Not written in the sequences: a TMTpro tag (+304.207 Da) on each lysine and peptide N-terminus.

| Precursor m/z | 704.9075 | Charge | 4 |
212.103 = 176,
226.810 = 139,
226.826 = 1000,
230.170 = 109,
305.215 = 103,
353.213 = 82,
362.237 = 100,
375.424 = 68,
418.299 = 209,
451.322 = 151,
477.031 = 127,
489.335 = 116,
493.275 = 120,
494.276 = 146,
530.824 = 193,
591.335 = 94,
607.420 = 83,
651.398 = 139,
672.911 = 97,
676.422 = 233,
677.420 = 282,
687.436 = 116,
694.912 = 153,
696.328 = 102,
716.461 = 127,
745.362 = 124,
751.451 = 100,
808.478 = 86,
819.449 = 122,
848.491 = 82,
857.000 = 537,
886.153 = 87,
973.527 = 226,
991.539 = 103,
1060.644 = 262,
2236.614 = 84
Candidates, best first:
1. IATDNATIPNLSLQPLGADKR - 0.99
Mass error: -1.6 ppm | Explained intensity: 46% | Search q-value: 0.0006 | Protein match: Cytochrome c domain-containing protein (Bd1159, Q6MNS8) | Protein positions: 226-246 | Neutral mass: 2815.601 Da | Residues whose order the peaks leave open: T3-N5, A6-T7, L13-Q14, P15-D19, K20-R21
Fragment ions: 607.42 -> y2, 1060.64 -> y7, 530.82 -> y7^2, 651.40 -> y9^2, 694.91 -> y10^2, 751.45 -> y11^2, 808.48 -> y12^2, 857.00 -> y13^2, 418.30 -> b1, 489.34 -> b2, 819.45 -> b5, 991.54 -> b7, 353.21 -> y3-NH3^2, 848.49 -> y13-NH3^2, 973.53 -> b7-H2O, 212.10 -> int(PN), 305.22 -> whole tag

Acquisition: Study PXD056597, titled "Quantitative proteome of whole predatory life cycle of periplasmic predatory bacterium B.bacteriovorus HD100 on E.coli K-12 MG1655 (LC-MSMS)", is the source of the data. The sample was obtained from Bdellovibrio bacteriovorus HD100. Sample details: strain: HD100 and K-12 MG1655; material: cell pellet; genotype: wild type; medium: Ca/HEPES buffer. Digestion of the proteins employed trypsin. Instrument used: Orbitrap Fusion Lumos.